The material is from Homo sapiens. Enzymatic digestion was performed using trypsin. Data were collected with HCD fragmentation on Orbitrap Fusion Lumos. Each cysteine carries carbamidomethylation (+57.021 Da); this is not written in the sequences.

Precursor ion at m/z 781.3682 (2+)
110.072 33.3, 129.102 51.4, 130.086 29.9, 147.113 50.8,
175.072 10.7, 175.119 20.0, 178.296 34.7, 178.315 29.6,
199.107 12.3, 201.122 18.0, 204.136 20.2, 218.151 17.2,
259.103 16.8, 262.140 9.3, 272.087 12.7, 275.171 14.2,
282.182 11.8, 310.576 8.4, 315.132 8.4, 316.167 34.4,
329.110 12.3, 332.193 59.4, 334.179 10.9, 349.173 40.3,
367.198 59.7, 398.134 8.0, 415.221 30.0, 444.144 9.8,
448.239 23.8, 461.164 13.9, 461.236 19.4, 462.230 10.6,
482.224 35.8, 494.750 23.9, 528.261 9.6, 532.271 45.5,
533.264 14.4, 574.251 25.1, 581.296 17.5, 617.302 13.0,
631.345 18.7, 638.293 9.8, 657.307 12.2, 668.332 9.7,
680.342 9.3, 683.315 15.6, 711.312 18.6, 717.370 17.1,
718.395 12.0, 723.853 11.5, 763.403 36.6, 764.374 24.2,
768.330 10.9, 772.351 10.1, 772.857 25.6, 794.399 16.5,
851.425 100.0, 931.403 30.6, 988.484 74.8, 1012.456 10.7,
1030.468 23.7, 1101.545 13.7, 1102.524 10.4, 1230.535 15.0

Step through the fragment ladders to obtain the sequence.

Given a precursor m/z of 781.3682 and a charge of 2+, the neutral mass equals 1560.722 Da.

y series from the C-terminal end, starting value H2O + H+ (19.018):
y1 147.113: +128.095 = K
y2 218.151: +71.038 = A
y3 275.171: +57.020 = G
y4 332.193: +57.022 = G
y5 461.236: +129.043 = E
y6 532.271: +71.035 = A
y7 631.345: +99.074 = V
y8 794.399: +163.054 = Y
y9 851.425: +57.026 = G
y10 988.484: +137.059 = H
From the final y ion to the full peptide (MH+): 573.25 = residues not identified by this step

In the b series, reading runs from the N-terminus and begins at a proton (1.007):
b? 461.164: +460.157 = residues not identified by this step
b? 574.251: +113.087 = L/I
b? 711.312: +137.061 = H
b? 768.330: +57.018 = G
b? 931.403: +163.073 = Y
b? 1030.468: +99.065 = V
b? 1230.535: +200.067 = a gap (could be A + E, in either order)

Reading, N- to C-terminus: {460.157}LHGYVAEGGAK (unresolved stretches are given as masses). L = Leu or Ile.

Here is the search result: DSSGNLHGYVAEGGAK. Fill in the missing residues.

DSSGN weighs 460.155, for the gap of 460.157.
Calculated mass 1560.717 Da; observed 1560.722 Da.

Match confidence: secure, 99%
Assigned peaks: immonium H 110.072 | y1-H2O 129.102 | y1-NH3 130.086 | y1 147.113 | a2 175.072 | y2-NH3 201.122 | y2 218.151 | internal SGN 259.103 | b3-H2O 272.087 | y3 275.171 | internal AEGG 315.132 | b4-H2O 329.110 | y4 332.193 | internal YVA 334.179 | b5-NH3 444.144 | b5 461.164 | y5 461.236 | y10++ 494.750 | y6 532.271 | b6 574.251 | y7 631.345 | y14++ 680.342 | a7 683.315 | b7 711.312 | y15++ 723.853 | b8 768.330 | prec-H2O++ 772.351 | prec-NH3++ 772.857 | y8 794.399 | y9 851.425 | b9 931.403 | y10 988.484 | b10-H2O 1012.456 | b10 1030.468 | b12 1230.535